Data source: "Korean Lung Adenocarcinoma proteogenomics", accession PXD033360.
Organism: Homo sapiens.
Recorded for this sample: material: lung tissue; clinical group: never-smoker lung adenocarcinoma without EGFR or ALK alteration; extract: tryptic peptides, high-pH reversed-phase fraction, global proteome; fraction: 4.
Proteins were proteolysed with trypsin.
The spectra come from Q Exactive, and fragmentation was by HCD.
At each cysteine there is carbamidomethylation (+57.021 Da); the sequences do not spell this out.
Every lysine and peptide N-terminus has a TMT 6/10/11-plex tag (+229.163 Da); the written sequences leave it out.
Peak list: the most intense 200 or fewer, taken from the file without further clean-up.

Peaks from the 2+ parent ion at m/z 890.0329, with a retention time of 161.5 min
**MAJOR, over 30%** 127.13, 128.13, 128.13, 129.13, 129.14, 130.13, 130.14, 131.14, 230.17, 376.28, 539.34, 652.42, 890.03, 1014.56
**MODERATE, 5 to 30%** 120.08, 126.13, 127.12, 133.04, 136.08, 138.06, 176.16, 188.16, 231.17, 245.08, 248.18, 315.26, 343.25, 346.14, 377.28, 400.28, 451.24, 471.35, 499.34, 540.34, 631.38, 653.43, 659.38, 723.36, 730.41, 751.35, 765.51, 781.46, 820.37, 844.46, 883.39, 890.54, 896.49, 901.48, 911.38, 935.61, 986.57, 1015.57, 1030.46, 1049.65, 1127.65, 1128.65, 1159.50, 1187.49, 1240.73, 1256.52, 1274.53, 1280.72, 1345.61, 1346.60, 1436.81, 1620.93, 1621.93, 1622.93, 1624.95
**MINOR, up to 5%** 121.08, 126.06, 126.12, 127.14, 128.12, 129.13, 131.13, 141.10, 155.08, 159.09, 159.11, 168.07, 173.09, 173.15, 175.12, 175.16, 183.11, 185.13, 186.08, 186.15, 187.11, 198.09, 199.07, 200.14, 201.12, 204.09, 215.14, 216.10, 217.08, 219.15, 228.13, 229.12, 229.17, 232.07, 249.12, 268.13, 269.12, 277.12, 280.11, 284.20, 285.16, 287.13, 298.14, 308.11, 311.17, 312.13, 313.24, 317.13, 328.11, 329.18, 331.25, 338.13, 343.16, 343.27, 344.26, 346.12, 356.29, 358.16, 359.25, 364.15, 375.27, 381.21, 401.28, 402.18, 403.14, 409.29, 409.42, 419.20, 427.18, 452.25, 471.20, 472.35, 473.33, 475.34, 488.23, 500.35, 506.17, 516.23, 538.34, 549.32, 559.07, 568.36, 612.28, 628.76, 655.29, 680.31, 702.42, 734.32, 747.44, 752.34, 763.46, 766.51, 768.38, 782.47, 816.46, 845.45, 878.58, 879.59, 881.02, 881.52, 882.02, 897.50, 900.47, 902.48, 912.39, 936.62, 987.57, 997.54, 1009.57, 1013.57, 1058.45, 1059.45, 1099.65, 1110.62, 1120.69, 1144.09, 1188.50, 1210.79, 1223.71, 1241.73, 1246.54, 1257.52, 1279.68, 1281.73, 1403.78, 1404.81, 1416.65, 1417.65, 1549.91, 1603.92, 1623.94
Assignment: LGVCANGLLIYK
How sure: 0.99
Next best: none
Modifications: only the fixed ones; Formula: C76[13C]8H141N17[15N]2O20S; Monoisotopic mass: 1778.0530 Da; Error: -1.0 ppm; Matched intensity: 73%; Backbone bonds with an ion: 11 of 11; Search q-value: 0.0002; Neutral mass: 1778.051 Da; Residues the ladder does not order: none
Peak assignments: y1 = 376.28, y2 = 539.34, y3 = 652.42, y4 = 765.51, y6 = 935.61, y7 = 1049.65, y8 = 1120.69, y9 = 1280.72, y11 = 1436.81, b1 = 343.25, b2 = 400.28, b3 = 499.34, b4 = 659.38, b5 = 730.41, b6 = 844.46, b7 = 901.48, b8 = 1014.56, b9 = 1127.65, b10 = 1240.73, b11 = 1403.78, y1-17 = 359.25, b8-17 = 997.54, b9-17 = 1110.62, b10-17 = 1223.71, a1 = 315.26, a3 = 471.35, a4 = 631.38, a5 = 702.42, a6 = 816.46, a8 = 986.57, a9 = 1099.65, parent^2+ = 890.03, CA internal = 232.07, GLL internal = 284.20, NGL internal = 285.16, GVC internal = 317.13, CAN internal = 346.12, CANG internal = 403.14, imm C(cam) = 133.04, imm Y = 136.08, tag ion = 230.17, reporter = 126.12, reporter = 126.13, reporter = 127.12, reporter = 127.13, reporter = 127.14, reporter = 128.12, reporter = 128.13, reporter = 128.13, reporter = 129.13, reporter = 129.13, reporter = 129.14, reporter = 130.13, reporter = 130.14, reporter = 131.13, reporter = 131.14, tag ion iso1 = 231.17, b1 iso1 = 344.26, y1 iso1 = 377.28, b2 iso1 = 401.28, a3 iso1 = 472.35, b3 iso1 = 500.35, y2 iso1 = 540.34, y3 iso1 = 653.43, y4 iso1 = 766.51, parent^2+ iso1 = 890.54, b7 iso1 = 902.48, y6 iso1 = 936.62, a8 iso1 = 987.57, b8 iso1 = 1015.57, b9 iso1 = 1128.65, b10 iso1 = 1241.73, y9 iso1 = 1281.73